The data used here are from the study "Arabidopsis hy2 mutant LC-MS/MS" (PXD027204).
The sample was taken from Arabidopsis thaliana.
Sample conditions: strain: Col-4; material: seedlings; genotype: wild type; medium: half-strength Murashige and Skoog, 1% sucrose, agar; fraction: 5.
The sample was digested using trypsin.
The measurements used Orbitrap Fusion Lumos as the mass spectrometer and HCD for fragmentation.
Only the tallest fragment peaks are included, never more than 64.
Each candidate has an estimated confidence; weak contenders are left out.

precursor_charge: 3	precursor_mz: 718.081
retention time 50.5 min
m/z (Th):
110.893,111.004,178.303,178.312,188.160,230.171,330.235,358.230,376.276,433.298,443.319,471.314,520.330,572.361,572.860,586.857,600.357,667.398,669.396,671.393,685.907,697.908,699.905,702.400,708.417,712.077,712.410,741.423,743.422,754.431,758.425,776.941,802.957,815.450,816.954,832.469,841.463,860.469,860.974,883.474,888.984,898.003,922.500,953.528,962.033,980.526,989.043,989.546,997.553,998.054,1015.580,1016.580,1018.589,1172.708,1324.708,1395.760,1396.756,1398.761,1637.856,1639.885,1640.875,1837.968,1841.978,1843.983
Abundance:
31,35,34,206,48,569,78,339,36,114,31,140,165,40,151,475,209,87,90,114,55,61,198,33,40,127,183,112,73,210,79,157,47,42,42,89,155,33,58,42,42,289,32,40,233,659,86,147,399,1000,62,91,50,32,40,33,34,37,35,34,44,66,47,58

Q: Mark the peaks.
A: {"whole tag": 230.171, "a1+": 330.235, "b1+": 358.230, "y1+": 376.276, "y2+": 433.298, "a2+": 443.319, "b2+": 471.314, "y3+": 520.330, "a3+": 572.361, "b7++": 586.857, "b3+": 600.357, "y4+": 667.398, "y8++": 669.396, "b4+": 671.393, "y9++": 697.908, "b9++": 699.905, "p-H2O+++": 712.077, "p-NH3+++": 712.410, "y10++": 741.423, "b10++": 743.422, "y5+": 754.431, "b5+": 758.425, "y11++": 776.941, "b6+": 815.450, "b11++": 816.954, "y12++": 841.463, "b12++": 860.469, "b12++ isotope": 860.974, "y6+": 883.474, "b13++": 888.984, "y13++": 898.003, "y7+": 980.526, "b7+": 1172.708}

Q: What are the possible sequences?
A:
* (+229.16)-QLEASGK(+229.16)PESFSGK(+229.16) (confidence 99%)

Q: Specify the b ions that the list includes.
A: b1, b2, b3, b4, b5, b6, b7, b9, b10, b11, b12 and b13.

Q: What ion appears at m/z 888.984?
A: The peak at m/z 888.984 is b13++: the first 13 residues (QLEASGKPESFSG), charge 2+.

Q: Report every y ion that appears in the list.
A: y1, y2, y3, y4, y5, y6, y7, y8, y9, y10, y11, y12 and y13.